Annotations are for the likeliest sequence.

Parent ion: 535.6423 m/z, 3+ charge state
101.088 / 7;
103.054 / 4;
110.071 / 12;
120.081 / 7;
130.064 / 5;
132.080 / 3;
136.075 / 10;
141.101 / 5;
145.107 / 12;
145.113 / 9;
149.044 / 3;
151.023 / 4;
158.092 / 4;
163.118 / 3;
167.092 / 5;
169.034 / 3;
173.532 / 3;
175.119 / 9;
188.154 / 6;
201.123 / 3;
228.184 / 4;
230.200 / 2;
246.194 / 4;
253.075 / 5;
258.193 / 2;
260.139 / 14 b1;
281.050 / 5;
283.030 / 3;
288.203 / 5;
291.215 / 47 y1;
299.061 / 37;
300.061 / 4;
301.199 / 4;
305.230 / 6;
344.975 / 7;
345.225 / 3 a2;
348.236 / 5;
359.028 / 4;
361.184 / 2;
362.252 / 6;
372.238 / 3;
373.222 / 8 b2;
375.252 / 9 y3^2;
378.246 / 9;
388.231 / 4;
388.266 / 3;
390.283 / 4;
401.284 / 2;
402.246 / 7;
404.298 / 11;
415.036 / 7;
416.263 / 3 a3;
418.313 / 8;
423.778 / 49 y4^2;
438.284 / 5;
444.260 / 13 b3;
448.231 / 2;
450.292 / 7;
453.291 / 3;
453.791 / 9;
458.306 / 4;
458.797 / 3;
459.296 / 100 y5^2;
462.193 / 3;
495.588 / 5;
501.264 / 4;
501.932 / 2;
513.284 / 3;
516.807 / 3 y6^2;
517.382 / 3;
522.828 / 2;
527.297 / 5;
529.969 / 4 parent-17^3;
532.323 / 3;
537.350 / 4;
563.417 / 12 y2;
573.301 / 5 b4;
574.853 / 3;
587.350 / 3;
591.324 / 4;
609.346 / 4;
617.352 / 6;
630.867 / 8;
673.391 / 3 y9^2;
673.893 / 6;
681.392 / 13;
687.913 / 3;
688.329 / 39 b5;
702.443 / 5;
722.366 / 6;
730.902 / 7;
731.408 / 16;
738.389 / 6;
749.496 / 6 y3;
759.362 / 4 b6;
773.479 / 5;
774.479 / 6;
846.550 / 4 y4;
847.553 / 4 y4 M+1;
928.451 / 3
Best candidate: [iTRAQ4plex]-DLAEDAPWK[iTRAQ4plex]K[iTRAQ4plex]
How sure: 0.99
Molecular formula: C65[13C]9H117N16[15N]3O20
Theoretical neutral mass: 1603.8935 Da
Precursor mass error: +7.2 ppm

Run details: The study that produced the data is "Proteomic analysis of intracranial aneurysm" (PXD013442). The specimen is from Homo sapiens. The digestion used trypsin. The mass spectrometer used was LTQ Orbitrap, with HCD as the fragmentation method.